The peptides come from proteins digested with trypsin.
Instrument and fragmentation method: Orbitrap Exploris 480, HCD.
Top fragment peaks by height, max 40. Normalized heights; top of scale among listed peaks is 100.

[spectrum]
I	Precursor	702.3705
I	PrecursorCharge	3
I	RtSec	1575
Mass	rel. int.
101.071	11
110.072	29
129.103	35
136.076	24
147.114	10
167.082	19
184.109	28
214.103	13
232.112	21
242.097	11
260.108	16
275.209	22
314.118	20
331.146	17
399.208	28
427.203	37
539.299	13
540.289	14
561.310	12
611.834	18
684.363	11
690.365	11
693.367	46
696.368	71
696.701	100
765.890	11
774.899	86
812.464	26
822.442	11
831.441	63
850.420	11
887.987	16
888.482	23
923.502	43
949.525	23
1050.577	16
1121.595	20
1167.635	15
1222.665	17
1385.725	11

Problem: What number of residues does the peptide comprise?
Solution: Residue count: 18.

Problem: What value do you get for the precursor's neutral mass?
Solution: 2104.090 Da = 3 × (m/z − 1.00728).

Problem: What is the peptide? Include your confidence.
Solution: QMALLYYTATHSAEHLKK
Estimated probability: 0.99

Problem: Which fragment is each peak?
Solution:
| m/z | ion |
|---|---|
| 101.07 | a_1 |
| 110.07 | imm. H |
| 129.10 | y_1-18 |
| 136.08 | imm. Y |
| 147.11 | y_1 |
| 232.11 | a_2 |
| 242.10 | b_2-18 |
| 260.11 | b_2 |
| 275.21 | y_2 |
| 314.12 | b_3-17 |
| 331.15 | b_3 |
| 427.20 | b_4-17 |
| 539.30 | b_5-18 |
| 540.29 | b_5-17 |
| 561.31 | y_10^2 |
| 611.83 | y_11^2 |
| 684.36 | y_12-18^2 |
| 693.37 | y_12^2 |
| 696.37 | prec-18^3 |
| 696.70 | prec-17^3 |
| 765.89 | y_13-18^2 |
| 774.90 | y_13^2 |
| 812.46 | y_7 |
| 822.44 | y_14-18^2 |
| 831.44 | y_14^2 |
| 887.99 | y_15^2 |
| 888.48 | y_15^2+i |
| 923.50 | y_16^2 |
| 949.53 | y_8 |
| 1050.58 | y_9 |
| 1222.67 | y_11 |
| 1385.73 | y_12 |

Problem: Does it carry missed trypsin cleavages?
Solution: 1, on the C-terminal side of K17.